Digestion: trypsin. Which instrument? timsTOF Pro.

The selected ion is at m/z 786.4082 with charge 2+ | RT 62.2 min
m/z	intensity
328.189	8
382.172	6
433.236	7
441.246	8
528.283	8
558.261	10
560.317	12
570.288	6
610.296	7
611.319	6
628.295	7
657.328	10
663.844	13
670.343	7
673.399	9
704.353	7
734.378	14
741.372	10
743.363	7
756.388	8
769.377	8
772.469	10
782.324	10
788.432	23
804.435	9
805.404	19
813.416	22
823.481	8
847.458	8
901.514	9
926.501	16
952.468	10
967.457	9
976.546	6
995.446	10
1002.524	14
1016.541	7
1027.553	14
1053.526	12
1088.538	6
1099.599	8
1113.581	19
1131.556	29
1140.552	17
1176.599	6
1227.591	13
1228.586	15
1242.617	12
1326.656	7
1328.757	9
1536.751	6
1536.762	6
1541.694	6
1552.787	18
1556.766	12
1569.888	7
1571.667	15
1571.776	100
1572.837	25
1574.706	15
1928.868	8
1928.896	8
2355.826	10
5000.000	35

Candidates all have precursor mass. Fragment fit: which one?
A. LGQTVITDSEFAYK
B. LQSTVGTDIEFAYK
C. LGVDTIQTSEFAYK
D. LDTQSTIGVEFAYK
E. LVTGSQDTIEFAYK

D = LDTQSTIGVEFAYK. Looking at matched b and y ions, we get 2 for A, 2 for B, 2 for C, 7 for D and 2 for E.

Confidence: 0.99
Labelled peaks: 528.283: y4+; 628.295: b6-H2O+; 657.328: y5+; 663.844: y12-NH3++; 741.372: b7-H2O+; 756.388: y6+; 813.416: y7+; 926.501: y8+; 1027.553: y9+; 1242.617: y11+; 1326.656: y12-NH3+